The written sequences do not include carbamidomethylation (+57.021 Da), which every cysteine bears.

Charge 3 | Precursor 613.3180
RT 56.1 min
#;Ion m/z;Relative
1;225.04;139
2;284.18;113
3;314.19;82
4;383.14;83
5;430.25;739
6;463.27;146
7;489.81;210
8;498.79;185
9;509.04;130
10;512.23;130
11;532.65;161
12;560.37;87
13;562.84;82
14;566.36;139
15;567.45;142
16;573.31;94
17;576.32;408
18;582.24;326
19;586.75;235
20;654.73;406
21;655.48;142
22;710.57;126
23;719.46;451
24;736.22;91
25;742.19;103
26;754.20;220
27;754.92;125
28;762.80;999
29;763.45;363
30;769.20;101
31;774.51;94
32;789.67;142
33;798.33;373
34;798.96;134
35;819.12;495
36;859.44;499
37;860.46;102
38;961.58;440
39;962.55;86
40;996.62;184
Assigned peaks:
- y(3), 463.27
- y(4), 576.32
- y(6), 859.44
- y(6)++, 430.25
- y(7), 996.62
- y(7)++, 498.79
- y(8)++, 562.84
- y(10)++, 654.73
- y(11)++, 719.46
- y(12)++, 762.80
- y(12)+++, 509.04
- y(13)++, 798.33
- y(14)+++, 566.36
- b(3), 314.19
- y(11)-H2O++, 710.57
- y(13)-H2O++, 789.67
- b(4)-H2O, 383.14
- b(5)-H2O, 512.23
- b(9)-H2O, 961.58
- a(6), 573.31
- y(6) iso1, 860.46
- b(9)-H2O iso1, 962.55
Best hit: (fo)-ITASEALKHPWICQR (prob. 0.85)
Modifications: formylation on the N-terminus | Theoretical neutral mass: 1836.9305 Da | Error: +0.9 ppm | Cleavages seen: 10 of 14

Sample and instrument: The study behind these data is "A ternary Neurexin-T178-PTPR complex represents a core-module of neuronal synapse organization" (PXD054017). Organisms in this study: Mus musculus and Rattus norvegicus. Sample conditions: material: brain membrane fraction; treatment: affinity purification with anti-RTN4R; method: Orbitrap Elite, CID top10. Enzyme used for proteolysis: trypsin. Low-resolution MS/MS; allow 0.5 m/z on fragment masses.